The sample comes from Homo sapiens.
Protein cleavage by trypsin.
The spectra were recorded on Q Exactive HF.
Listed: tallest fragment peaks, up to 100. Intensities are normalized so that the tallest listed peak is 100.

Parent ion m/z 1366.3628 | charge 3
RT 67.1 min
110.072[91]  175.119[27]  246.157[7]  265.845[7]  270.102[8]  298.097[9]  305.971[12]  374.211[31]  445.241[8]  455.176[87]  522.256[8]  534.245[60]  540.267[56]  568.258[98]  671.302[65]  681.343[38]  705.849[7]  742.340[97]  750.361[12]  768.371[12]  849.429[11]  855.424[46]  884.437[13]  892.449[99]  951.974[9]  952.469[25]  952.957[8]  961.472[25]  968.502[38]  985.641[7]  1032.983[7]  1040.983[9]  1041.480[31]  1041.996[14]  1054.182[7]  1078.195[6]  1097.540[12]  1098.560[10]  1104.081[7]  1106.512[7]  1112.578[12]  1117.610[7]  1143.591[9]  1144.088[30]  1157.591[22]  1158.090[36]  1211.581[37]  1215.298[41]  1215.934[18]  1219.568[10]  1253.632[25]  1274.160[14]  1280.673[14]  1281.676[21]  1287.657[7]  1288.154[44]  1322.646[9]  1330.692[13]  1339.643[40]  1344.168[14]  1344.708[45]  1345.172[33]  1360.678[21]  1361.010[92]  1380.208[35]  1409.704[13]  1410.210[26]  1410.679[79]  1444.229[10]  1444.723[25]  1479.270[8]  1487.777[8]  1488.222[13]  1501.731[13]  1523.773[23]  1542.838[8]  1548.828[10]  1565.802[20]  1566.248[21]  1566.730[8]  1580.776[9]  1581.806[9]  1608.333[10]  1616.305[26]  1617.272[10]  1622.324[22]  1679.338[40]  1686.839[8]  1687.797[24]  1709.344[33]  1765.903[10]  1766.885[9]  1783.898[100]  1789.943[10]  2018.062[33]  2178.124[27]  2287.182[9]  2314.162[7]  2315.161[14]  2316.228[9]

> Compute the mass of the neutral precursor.
Neutral mass = 3 × (m/z − 1.00728) = 4096.067 Da.

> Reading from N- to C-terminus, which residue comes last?
The residue is arginine (R).

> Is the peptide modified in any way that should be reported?
The answer is yes: cyclisation to pyroglutamate on the N-terminus, carbamidomethylation on C20 and carbamidomethylation on C33.

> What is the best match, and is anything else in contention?
1) [Gln->pyro-Glu]-QIDDILSVASVRPAVLQVEC[Carbamidomethyl]HPYLAQNELIAHC[Carbamidomethyl]QAR - 99%

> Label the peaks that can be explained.
175.119 y(1)
246.157 y(2)
374.211 y(3)
534.245 y(4)
671.302 y(5)
742.340 y(6)
855.424 y(7)
968.502 y(8)
1097.540 y(9)
1211.581 y(10)
1339.643 y(11)
1410.679 y(12)
705.849 y(12)^2+
1523.773 y(13)
1686.839 y(14)
1783.898 y(15)
892.449 y(15)^2+
1040.983 y(17)^2+
1360.678 y(23)^2+
455.176 b(4)
568.258 b(5)
681.343 b(6)
768.371 b(7)
1280.673 b(12)
2314.162 b(21)
1157.591 b(21)^2+
1287.657 b(23)^2+
540.267 y(9)-18^2+
1322.646 y(11)-17
1765.903 y(15)-18
1766.885 y(15)-17
951.974 y(16)-18^2+
952.469 y(16)-17^2+
750.361 b(7)-18
849.429 b(8)-18
270.102 C[Carbamidomethyl]H-28 internal
298.097 C[Carbamidomethyl]H internal
445.241 PYLA internal
110.072 immonium H
1158.090 b(21)^2+ M+1
1281.676 b(12) M+1
2315.161 b(21) M+1